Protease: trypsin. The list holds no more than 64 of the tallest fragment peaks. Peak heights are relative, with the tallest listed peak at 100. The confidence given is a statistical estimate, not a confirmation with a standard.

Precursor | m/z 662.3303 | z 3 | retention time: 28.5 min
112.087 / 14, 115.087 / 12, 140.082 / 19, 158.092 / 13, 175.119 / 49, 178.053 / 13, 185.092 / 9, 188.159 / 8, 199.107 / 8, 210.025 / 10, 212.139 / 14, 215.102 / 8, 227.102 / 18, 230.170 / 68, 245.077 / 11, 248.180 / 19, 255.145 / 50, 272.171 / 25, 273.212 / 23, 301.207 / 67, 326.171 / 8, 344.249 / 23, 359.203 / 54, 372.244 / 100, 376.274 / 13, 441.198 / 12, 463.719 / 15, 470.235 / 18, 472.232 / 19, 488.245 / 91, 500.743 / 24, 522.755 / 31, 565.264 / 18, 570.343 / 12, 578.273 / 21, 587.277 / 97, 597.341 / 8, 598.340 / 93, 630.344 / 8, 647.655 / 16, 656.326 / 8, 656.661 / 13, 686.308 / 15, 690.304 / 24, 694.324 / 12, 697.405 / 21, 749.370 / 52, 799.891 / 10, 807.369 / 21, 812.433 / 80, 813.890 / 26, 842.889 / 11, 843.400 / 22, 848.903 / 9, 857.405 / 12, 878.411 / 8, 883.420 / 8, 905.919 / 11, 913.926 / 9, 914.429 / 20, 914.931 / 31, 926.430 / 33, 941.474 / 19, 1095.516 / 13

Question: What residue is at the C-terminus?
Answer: The residue is arginine (R).

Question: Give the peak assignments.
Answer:
175.119  y1
272.171  y2
359.203  y3
488.245  y4
690.304  y6
472.232  y8^2
522.755  y9^2
587.277  y10^2
694.324  y12^2
807.369  y14^2
842.889  y15^2
301.207  b1
372.244  b2
598.340  b4
697.405  b5
812.433  b6
941.474  b7
749.370  b12^2
813.890  b13^2
857.405  b14^2
158.092  y1-17
255.145  y2-17
470.235  y4-18
926.430  y8-17
463.719  y8-17^2
578.273  y10-18^2
273.212  a1
344.249  a2
570.343  a4
656.326  precursor-18^3
185.092  internal SP
199.107  internal TP
215.102  internal VD
227.102  internal PE
245.077  internal DE
326.171  internal PEV
441.198  internal PEVD
112.087  R-17 immonium
230.170  cleaved tag
656.661  precursor-18^3+i

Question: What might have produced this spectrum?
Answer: [+229.1629]-AAPEVDETPRSDESPR [99%]

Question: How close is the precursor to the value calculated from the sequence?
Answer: Compared with the calculated m/z (662.3306), the error amounts to -0.5 ppm.